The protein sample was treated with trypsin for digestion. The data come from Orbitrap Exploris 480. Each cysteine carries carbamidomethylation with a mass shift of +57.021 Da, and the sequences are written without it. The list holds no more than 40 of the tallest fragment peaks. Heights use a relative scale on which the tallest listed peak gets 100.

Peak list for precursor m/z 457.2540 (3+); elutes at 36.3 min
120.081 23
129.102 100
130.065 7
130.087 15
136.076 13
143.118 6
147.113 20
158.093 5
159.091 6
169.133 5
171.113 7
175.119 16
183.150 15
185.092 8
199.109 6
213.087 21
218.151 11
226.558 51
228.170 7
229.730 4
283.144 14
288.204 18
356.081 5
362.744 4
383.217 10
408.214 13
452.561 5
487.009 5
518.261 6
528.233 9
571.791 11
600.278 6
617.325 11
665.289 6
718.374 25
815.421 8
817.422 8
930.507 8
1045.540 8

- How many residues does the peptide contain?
  12 residues long.

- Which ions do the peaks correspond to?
  120.081 [imm F], 129.102 [y1-H2O], 130.087 [y1-NH3], 147.113 [y1], 218.151 [y2], 228.170 [b2], 528.233 [internal PDLSD], 571.791 [y10++], 665.289 [internal PDLSDH], 817.422 [y7], 930.507 [y8], 1045.540 [y9]

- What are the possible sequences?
  - KVPDLSDHFIAK [confident]

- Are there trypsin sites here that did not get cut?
  1, C-terminal to K1.

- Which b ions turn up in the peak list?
  b2.